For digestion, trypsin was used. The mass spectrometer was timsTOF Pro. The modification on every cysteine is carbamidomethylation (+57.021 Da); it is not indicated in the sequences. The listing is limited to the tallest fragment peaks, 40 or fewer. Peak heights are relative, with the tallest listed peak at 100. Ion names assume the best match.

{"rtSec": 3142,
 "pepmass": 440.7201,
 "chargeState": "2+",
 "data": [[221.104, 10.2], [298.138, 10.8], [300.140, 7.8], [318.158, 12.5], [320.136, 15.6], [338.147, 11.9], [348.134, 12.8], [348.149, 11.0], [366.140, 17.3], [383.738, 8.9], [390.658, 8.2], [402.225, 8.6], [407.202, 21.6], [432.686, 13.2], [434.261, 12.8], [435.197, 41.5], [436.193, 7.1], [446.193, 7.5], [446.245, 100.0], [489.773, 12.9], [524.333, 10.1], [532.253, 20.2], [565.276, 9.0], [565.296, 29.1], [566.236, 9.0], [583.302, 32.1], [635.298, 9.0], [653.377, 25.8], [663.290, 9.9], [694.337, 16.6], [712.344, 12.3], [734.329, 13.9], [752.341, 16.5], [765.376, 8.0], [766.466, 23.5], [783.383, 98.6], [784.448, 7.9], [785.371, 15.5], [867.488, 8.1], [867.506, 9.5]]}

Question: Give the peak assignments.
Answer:
- 446.245: y4
- 783.383: y7
- 435.197: b4
- 583.302: y5
- 407.202: a4
- 532.253: b5
- 694.337: y6-H2O
- 320.136: internal AEH-H2O
- 734.329: b7
- 712.344: y6
- 338.147: internal AEH
- 298.138: b3
- 663.290: b6
- 635.298: a6
- 765.376: y7-H2O
- 300.140: internal PMA

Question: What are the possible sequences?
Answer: PAEHPMAK
Assignment confidence: near certain

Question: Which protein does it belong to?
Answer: Aminoglycoside phosphotransferase domain-containing protein (EDS130_LOCUS16632, A0A815NYD9, Adineta ricciae), residues 298 to 305; the same sequence is also encoded elsewhere (other genes: 1).

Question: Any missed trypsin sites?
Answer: No site was missed.

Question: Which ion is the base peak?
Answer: Peak at m/z 446.245, assigned y4: the last 4 residues (PMAK), charge 1+.